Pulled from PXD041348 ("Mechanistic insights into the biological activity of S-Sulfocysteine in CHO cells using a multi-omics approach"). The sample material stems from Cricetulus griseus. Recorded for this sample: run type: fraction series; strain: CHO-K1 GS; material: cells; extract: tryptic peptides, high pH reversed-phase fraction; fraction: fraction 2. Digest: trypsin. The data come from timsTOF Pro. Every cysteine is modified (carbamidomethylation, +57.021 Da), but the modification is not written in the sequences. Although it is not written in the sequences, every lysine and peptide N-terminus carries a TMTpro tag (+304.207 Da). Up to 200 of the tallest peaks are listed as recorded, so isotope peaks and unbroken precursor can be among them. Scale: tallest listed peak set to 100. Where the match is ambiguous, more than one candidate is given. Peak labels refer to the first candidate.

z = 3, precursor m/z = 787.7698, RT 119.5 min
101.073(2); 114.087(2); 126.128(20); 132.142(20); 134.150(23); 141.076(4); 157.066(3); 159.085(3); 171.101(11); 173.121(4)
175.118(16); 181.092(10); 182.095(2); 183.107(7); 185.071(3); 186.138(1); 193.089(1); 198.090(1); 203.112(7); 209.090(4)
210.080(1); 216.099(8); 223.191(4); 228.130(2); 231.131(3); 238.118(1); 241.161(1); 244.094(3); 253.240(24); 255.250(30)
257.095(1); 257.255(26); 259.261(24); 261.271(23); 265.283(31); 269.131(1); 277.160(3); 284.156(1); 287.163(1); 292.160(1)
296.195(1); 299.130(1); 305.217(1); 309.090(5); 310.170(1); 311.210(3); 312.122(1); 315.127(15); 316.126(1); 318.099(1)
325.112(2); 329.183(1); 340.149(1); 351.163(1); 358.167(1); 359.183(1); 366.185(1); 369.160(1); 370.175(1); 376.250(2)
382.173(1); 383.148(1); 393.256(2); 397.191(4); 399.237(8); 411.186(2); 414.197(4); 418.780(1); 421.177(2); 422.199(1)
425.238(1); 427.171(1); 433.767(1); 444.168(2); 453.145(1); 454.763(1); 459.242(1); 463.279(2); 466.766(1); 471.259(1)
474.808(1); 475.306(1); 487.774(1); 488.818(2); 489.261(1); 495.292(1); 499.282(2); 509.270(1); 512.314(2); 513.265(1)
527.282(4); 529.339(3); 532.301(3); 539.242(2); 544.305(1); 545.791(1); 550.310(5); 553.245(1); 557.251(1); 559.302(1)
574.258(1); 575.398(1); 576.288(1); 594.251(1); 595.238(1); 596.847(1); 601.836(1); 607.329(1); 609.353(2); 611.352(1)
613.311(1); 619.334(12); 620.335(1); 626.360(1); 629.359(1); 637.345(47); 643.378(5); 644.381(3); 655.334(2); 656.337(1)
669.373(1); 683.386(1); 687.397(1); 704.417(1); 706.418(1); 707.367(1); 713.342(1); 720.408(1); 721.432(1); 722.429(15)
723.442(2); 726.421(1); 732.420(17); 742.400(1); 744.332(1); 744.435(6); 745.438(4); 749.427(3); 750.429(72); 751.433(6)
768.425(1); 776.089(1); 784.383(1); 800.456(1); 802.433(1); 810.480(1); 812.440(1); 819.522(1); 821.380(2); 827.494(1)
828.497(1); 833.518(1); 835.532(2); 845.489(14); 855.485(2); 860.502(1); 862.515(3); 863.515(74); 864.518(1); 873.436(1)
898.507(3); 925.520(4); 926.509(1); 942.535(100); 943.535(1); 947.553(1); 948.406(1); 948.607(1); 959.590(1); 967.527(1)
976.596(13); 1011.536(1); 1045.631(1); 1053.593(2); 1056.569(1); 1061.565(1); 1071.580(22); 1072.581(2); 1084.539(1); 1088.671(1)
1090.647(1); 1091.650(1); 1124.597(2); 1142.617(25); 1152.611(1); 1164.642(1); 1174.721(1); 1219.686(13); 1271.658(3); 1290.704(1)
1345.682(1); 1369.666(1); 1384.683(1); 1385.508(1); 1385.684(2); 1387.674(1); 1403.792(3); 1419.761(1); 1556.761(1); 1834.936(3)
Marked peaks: y1 +R at 175.12, y4 +IQI at 529.34, y5 +N at 643.38, y6 +T at 744.44, y7 +T at 845.49, y8 +P at 942.54, y9 +E at 1071.58, y10 +A at 1142.62, y11 +E at 1271.66, y12 +N at 1385.68, b1 +A at 376.25, b2 +S at 463.28, b3 +S at 550.31, b4 +S at 637.35, b5 +I at 750.43, b6 +L at 863.52, b7 +I at 976.60, b8 +N at 1090.65, b9 +E at 1219.69, b10 +A at 1290.70, b11 +E at 1419.76, y3-17 at 399.24, y4-17 at 512.31, y5-17 at 626.36, y6-18 at 726.42, y8-17 at 925.52, y9-18^2+ at 527.28, y10-18 at 1124.60, b3-18 at 532.30, b4-18 at 619.33, b5-18 at 732.42, a4 at 609.35, a5 at 722.43, a7 at 948.61, TN internal at 216.10, NE internal at 244.09, NEA internal at 315.13, TNI internal at 329.18, PTTN internal at 414.20, NEAE internal at 444.17, PTTNIQ internal at 655.33, reporter ion at 126.13, reporter ion at 132.14, reporter ion at 134.15, b4-18 isotope at 620.34, y5 isotope at 644.38, PTTNIQ internal isotope at 656.34, y6 isotope at 745.44, b5 isotope at 751.43, b6 isotope at 864.52, y8 isotope at 943.54, y9 isotope at 1072.58, b8 isotope at 1091.65
First choice: ASSSILINEAEPTTNIQIR
Certainty: very high, 99%
Matched intensity: 63%
Bond coverage: 16 of 18
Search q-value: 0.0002
Protein's organism: Cricetulus griseus
Order taken from the database: I16-I18